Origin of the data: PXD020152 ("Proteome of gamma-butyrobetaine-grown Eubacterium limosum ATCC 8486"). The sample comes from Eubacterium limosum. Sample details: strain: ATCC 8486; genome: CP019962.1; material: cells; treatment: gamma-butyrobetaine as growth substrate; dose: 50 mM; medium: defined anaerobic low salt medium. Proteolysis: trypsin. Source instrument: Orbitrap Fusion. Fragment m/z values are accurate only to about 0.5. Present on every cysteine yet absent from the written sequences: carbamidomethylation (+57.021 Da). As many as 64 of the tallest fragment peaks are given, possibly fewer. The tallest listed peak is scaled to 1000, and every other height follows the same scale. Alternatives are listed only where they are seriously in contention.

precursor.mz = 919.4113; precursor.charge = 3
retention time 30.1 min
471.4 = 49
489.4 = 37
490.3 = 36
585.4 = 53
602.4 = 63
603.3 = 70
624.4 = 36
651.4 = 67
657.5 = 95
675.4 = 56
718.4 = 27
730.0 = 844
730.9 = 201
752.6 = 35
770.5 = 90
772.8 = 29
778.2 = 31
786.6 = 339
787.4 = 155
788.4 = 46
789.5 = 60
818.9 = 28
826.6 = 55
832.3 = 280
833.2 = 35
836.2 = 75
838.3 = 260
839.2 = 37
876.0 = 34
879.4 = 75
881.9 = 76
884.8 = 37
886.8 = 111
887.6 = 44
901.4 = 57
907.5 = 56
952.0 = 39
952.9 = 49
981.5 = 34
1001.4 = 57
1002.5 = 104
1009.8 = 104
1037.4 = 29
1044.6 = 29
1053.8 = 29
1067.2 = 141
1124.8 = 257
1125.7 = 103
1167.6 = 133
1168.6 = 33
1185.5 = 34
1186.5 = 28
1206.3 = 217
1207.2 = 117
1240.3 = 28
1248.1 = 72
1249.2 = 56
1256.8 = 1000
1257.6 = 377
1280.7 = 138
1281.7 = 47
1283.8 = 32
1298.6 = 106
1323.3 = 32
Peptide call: LMTYDDDMTVLPGHGENTDIAYER
Certainty: very strong
Chemical formula: C117H178N30O43S2
Precursor error: +0.6 ppm
Share of listed intensity explained: 53%
Backbone bonds with an ion: 12 of 23
Neutral mass: 2755.212 Da
Interpreted peaks: {"651.4": "y5+", "981.5": "y8+", "1167.6": "y10+", "730.0": "y13++", "786.6": "y14++", "886.8": "y16++", "952.0": "y17++", "1009.8": "y18++", "1067.2": "y19++", "1124.8": "y20++", "1206.3": "y21++", "1256.8": "y22++", "838.3": "y22+++", "624.4": "b5+", "1185.5": "b10+", "1298.6": "b11+", "1168.6": "y10+ M+1", "1186.5": "b10+ M+1"}